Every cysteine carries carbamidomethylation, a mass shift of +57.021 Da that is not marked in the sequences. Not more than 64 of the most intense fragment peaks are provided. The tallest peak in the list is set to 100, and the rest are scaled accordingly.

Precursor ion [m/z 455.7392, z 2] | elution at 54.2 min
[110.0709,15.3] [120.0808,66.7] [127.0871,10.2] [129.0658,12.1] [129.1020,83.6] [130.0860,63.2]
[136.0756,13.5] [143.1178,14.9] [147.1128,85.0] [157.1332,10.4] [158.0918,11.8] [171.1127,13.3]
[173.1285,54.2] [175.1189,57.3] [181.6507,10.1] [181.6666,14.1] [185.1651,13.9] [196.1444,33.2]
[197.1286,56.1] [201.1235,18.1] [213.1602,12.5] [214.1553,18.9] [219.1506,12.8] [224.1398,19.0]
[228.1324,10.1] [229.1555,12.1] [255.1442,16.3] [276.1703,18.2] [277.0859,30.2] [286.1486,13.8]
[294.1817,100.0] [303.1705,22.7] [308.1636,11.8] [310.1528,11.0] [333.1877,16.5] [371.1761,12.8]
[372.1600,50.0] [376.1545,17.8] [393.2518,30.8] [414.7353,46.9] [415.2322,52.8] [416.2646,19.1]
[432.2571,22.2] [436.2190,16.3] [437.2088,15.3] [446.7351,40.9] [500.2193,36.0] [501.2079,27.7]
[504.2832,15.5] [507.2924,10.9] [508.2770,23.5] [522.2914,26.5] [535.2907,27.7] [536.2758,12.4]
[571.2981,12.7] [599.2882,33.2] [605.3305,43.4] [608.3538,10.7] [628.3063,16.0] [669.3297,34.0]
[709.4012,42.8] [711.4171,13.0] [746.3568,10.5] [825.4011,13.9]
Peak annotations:
147.1128 y1 +K
294.1817 y2 +F
393.2518 y3 +V
522.2914 y4 +E
669.3297 y5 +M[+15.9949]
129.1020 y1-18
130.0860 y1-17
276.1703 y2-18
504.2832 y4-18
605.3305 y5-64
224.1398 b2-18
371.1761 b3-18
372.1600 b3-17
500.2193 b4-18
501.2079 b4-17
599.2882 b5-18
746.3568 b6-18
214.1553 a2
446.7351 p-18^2
376.1545 int M[+15.9949]EV
120.0808 imm F
Likeliest peptide: QLM[+15.9949]EVFK
Estimated confidence: confident
Calculated mass: 909.4630 Da | Precursor mass error: +0.9 ppm | Cleavages seen: 5 of 6 | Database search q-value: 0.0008 | From protein: Antithrombin-III (SERPINC1, P41361) | Protein's organism: Bos taurus | Neutral mass: 909.464 Da

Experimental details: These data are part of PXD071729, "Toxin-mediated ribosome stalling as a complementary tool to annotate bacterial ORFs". Sample from Mycobacterium tuberculosis H37Rv. Proteins were proteolysed with trypsin. The mass spectrometer was Orbitrap Eclipse.